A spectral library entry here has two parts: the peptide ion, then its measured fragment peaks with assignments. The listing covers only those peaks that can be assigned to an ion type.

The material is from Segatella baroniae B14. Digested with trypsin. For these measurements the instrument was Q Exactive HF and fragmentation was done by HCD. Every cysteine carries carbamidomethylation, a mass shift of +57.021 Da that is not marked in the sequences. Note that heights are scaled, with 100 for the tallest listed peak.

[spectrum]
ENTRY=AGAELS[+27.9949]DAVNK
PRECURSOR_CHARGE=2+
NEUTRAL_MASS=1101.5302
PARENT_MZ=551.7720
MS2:
'84.045': 16.6 (Imm-E-H2O)
'84.081': 36.4 (Imm-K-NH3)
'86.097': 60.3 (Imm-L/I)
'101.071': 30.9 (a2)
'102.055': 19.3 (Imm-E)
'129.066': 78.7 (b2)
'129.102': 100.0 (y1-H2O)
'130.087': 13.8 (y1-NH3)
'147.113': 23.3 (y1)
'173.092': 26.2 (AE-CO internal)
'200.103': 58.0 (b3)
'201.087': 43.3 (AE internal)
'258.108': 21.4 (GAE internal)
'261.156': 62.8 (y2)
'301.151': 15.6 (a4)
'329.146': 26.6 (b4)
'360.225': 17.1 (y3)
'415.182': 11.9 (LS[+27.9949]DA internal)
'431.261': 26.1 (y4)
'546.291': 15.2 (y5)
'643.299': 19.6 (y6-H2O)
'661.314': 73.1 (y6)
'774.399': 86.6 (y7)
'885.432': 14.0 (y8-H2O)
'903.443': 35.7 (y8)
Probability correct: 90%

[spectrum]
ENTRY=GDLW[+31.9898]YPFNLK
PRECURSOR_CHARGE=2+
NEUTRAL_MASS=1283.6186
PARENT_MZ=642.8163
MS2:
'120.081': 14.6 (Imm-F)
'129.102': 19.5 (y1-H2O)
'130.086': 8.5 (y1-NH3)
'136.076': 25.3 (Imm-Y)
'147.113': 17.3 (y1)
'173.056': 6.5 (b2)
'217.134': 5.9 (PF-CO internal)
'245.128': 8.1 (PF internal)
'260.197': 9.3 (y2)
'286.139': 16.7 (b3)
'332.160': 14.6 (LW[+31.9898] internal)
'357.212': 6.4 (y3-NH3)
'359.171': 30.4 (PFN internal)
'374.240': 18.8 (y3)
'472.256': 12.5 (PFNL internal)
'504.208': 7.8 (b4)
'521.312': 12.4 (y4)
'618.362': 100.0 (y5)
'781.425': 53.5 (y6)
'982.470': 8.6 (y7-NH3)
'999.494': 15.9 (y7)
Probability correct: 90%

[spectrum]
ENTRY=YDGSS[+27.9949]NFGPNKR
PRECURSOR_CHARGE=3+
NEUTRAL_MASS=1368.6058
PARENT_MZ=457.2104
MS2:
'120.081': 13.8 (Imm-F)
'136.076': 100.0 (Imm-Y)
'145.061': 4.3 (GS internal)
'173.056': 4.7 (DG internal)
'175.120': 11.5 (y1)
'251.103': 10.0 (a2)
'279.098': 4.7 (b2)
'359.705': 4.3 (y6(2+))
'465.233': 4.1 (y8-H2O(2+))
'474.238': 3.4 (y8(2+))
'514.312': 16.8 (y4)
'517.754': 4.7 (y9(2+))
'546.266': 16.3 (y10(2+))
'554.309': 3.9 (y5-NH3)
'571.332': 48.5 (y5)
'595.272': 3.3 (y11-NH3(2+))
'603.779': 10.8 (y11(2+))
'718.400': 16.2 (y6)
'815.423': 3.9 (y7-NH3)
'832.443': 6.3 (y7)
'947.471': 6.8 (y8)
Probability correct: 90%

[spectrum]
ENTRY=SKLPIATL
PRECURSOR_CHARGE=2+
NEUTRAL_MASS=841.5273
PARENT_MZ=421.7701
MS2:
'70.066': 17.7 (Imm-P)
'74.061': 57.7 (Imm-T)
'84.081': 14.0 (Imm-K-NH3)
'86.097': 100.0 (Imm-L/I)
'132.102': 66.2 (y1)
'145.097': 8.1 (AT-CO internal)
'173.092': 18.0 (AT internal)
'183.149': 21.7 (LP-CO internal)
'198.123': 6.5 (b2-H2O)
'211.144': 22.2 (LP internal)
'215.139': 11.8 (y2-H2O)
'216.134': 29.3 (b2)
'233.149': 52.3 (y2)
'270.181': 6.5 (b5(2+))
'282.181': 17.2 (PIA internal)
'286.176': 23.1 (y3-H2O)
'311.207': 14.1 (b3-H2O)
'324.228': 6.5 (LPI internal)
'329.218': 16.9 (b3)
'383.226': 6.5 (PIAT internal)
'395.265': 7.5 (LPIA internal)
'412.765': 4.9 (p-H2O(2+))
'426.270': 7.6 (b4)
'496.312': 14.8 (y5-H2O)
'514.323': 4.6 (y5)
'539.356': 10.5 (b5)
'609.397': 8.3 (y6-H2O)
'610.392': 15.8 (b6)
Probability correct: 99%